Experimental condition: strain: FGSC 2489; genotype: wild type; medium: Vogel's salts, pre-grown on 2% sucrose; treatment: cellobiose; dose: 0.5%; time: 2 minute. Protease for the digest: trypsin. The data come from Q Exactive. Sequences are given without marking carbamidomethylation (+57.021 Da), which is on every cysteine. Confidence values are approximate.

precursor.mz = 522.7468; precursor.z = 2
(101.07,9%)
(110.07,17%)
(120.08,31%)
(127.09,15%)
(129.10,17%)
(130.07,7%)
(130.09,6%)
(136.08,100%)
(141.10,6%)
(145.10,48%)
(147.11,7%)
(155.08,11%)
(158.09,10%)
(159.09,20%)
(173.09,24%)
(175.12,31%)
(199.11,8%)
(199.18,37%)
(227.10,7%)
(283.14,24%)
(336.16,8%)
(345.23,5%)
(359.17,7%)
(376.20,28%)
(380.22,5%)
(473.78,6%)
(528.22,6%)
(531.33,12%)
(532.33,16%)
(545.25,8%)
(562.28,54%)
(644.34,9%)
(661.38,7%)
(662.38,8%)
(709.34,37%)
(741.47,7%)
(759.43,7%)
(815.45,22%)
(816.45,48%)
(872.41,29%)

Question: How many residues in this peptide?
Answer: The peptide has 9 residues.

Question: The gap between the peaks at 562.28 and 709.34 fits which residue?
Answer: The interval measures 147.06 and matches phenylalanine (F), residue mass 147.07.

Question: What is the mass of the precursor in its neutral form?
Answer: 1043.479 Da, i.e. (m/z − 1.00728) × 2.

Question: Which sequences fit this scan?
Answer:
#1 TAYFWGGSR [99%]

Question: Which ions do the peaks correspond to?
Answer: imm. F at 120.08, imm. Y at 136.08, a2+ at 145.10, b2-H2O+ at 155.08, y1-NH3+ at 158.09, imm. W at 159.09, b2+ at 173.09, y1+ at 175.12, b3+ at 336.16, y4-NH3+ at 359.17, y4+ at 376.20, y5-NH3+ at 545.25, y5+ at 562.28, y6+ at 709.34, y7+ at 872.41

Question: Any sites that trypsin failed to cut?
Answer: Zero.

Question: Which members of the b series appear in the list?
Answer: b2 and b3.

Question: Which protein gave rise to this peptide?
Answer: Serine-threonine kinase receptor-associated protein (NCU00879, V5IQ04), residues 243 to 251.

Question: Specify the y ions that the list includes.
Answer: y1, y4, y5, y6 and y7.